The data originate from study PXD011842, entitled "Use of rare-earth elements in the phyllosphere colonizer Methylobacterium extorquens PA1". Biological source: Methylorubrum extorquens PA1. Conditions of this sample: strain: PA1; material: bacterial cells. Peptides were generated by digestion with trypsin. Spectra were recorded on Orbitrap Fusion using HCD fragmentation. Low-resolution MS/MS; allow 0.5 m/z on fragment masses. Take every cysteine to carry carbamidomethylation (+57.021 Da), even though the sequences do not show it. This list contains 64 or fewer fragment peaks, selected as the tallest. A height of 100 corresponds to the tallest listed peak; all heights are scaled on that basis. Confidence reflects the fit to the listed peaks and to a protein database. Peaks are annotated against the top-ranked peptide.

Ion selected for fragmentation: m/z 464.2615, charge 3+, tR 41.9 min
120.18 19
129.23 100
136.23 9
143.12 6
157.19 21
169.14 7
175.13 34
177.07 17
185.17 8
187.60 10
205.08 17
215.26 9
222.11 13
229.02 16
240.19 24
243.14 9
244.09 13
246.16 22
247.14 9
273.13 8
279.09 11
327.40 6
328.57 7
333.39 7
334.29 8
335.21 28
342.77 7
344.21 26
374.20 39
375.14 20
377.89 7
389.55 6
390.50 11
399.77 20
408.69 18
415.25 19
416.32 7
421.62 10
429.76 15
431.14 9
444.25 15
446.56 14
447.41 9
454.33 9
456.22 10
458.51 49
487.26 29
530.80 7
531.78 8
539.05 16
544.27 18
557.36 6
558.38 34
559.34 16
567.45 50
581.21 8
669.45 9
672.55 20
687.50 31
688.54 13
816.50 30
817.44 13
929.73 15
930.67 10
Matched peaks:
  567.45 y10²⁺
  458.51 precursor-H2O³⁺
  374.20 y3
  175.13 y1
  558.38 y5
  687.50 y6
  816.50 y7
  487.26 y4
  240.19 b2-H2O
  246.16 y2
  120.18 immonium F
  559.34 y5 13C
  539.05 y9²⁺
  688.54 y6 13C
  817.44 y7 13C
  187.60 y3²⁺
  669.45 y6-H2O
  557.36 b5-H2O
Peptide: EKGFLEEALKAR
Match confidence: 99%
Chemical formula: C62H103N17O19
Calculated mass: 1389.7616 Da
Matched intensity: 41%
Cleavages seen: 9 of 11
Precursor neutral mass: 1389.763 Da
Residues whose order the peaks leave open: E1-K2, F4-L5